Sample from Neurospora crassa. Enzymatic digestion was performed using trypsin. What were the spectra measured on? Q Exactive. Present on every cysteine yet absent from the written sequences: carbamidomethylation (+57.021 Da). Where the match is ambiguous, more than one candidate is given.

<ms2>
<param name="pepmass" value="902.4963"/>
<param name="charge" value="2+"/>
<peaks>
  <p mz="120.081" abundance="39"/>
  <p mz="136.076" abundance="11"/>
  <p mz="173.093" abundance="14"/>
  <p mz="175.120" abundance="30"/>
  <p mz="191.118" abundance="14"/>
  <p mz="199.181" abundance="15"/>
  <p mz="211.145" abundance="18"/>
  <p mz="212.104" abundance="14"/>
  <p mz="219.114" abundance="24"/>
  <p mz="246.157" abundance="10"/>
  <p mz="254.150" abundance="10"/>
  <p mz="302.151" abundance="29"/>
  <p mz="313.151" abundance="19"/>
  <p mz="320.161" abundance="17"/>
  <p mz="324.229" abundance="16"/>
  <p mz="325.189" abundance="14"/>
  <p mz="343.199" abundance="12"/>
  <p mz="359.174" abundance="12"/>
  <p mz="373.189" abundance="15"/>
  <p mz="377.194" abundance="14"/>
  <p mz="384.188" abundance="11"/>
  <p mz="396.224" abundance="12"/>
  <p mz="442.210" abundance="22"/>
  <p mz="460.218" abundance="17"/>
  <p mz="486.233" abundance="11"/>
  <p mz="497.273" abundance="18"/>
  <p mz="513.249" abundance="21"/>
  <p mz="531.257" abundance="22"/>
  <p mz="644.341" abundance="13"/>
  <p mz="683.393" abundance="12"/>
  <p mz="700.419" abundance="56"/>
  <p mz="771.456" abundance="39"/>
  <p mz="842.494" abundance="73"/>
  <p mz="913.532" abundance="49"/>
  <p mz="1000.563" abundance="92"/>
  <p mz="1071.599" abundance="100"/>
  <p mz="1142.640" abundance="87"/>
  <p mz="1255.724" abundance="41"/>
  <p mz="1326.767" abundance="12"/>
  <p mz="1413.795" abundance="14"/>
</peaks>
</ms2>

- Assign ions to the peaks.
  * 175.120 = y1
* 246.157 = y2
* 377.194 = y3
* 700.419 = y6
* 771.456 = y7
* 842.494 = y8
* 913.532 = y9
* 1000.563 = y10
* 1071.599 = y11
* 1142.640 = y12
* 1255.724 = y13
* 1326.767 = y14
* 1413.795 = y15
* 219.114 = b2
* 320.161 = b3
* 683.393 = y6-17
* 302.151 = b3-18
* 373.189 = b4-18
* 460.218 = b5-18
* 531.257 = b6-18
* 644.341 = b7-18
* 191.118 = a2
* 173.093 = internal-AT
* 211.145 = internal-PL
* 324.229 = internal-PLL
* 343.199 = internal-ASAL
* 120.081 = imm F

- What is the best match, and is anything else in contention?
  FATASALAASAAAPLLMAR (high, 99%)

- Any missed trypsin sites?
  No site was missed.

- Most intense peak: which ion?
  At m/z 1071.599 the ion is y11, which denotes the last 11 residues (ASAAAPLLMAR), charge 1+.

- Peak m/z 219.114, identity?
  The ion observed at m/z 219.114 is b2. It represents the first 2 residues (FA), charge 1+.